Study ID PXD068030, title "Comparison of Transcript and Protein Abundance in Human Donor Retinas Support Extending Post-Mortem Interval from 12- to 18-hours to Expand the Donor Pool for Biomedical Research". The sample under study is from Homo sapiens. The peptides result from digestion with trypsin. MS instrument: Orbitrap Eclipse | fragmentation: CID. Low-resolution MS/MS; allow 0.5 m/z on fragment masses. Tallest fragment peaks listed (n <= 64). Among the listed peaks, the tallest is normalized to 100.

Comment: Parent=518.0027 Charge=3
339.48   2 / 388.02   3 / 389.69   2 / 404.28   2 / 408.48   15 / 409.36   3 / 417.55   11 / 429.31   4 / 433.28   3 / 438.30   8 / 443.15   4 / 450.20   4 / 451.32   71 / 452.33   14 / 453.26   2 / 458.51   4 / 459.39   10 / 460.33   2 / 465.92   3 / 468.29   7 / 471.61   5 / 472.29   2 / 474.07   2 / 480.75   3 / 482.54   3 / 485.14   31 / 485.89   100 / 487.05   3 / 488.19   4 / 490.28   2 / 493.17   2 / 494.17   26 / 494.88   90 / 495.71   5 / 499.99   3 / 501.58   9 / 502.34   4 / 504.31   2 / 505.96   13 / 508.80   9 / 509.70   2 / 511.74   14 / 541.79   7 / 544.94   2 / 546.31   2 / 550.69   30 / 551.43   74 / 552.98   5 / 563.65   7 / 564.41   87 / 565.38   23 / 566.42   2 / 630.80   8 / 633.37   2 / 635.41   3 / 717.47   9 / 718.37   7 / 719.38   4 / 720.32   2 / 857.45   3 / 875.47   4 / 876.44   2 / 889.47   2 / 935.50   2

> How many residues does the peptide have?
It contains 8 residues.

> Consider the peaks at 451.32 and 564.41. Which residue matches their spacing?
The gap is 113.09, which matches leucine or isoleucine (L/I), residue mass 113.08.

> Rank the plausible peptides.
[TMTpro]-VQLETIIK[TMTpro]
P(correct): 0.98

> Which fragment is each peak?
b6-H2O²⁺ = 485.89, b6²⁺ = 494.88, y2 = 564.41, b7²⁺ = 551.43, y1 = 451.32, y2+i = 565.38, y1+i = 452.33, b5²⁺ = 438.30, b5 = 875.47, y1-H2O = 433.28, b5+i = 876.44, a2 = 504.31, b1 = 404.28